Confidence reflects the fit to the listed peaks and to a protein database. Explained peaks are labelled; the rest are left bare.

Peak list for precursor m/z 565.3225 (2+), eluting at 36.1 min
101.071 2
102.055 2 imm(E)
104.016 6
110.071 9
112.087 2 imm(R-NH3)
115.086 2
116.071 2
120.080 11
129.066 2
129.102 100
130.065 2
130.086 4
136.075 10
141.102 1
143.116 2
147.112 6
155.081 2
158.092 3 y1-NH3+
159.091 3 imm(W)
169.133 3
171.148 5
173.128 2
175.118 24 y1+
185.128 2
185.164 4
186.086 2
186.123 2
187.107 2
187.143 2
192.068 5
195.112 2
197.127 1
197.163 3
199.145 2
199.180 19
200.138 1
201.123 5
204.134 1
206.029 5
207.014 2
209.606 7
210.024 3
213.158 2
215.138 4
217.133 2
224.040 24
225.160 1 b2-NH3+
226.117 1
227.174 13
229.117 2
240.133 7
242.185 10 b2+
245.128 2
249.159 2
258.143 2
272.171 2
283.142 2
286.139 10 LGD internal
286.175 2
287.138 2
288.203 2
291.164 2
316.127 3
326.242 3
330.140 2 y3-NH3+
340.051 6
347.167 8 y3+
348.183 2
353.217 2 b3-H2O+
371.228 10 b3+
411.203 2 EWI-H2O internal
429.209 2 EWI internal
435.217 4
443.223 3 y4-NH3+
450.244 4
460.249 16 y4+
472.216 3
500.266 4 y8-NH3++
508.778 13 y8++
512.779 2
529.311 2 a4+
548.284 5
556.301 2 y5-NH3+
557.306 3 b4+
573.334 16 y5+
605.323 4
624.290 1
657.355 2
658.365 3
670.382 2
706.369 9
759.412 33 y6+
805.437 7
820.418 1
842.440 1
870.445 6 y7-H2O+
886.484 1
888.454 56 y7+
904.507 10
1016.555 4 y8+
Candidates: {"IKEWILGDR": "99%"}
Mods: none | Precursor mass error: +1.2 ppm | Intensity explained: 38% | Backbone bonds with an ion: 7 of 8 | Precursor neutral mass: 1128.630 Da

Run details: Digestion was done with trypsin. The instrument used was Q Exactive HF.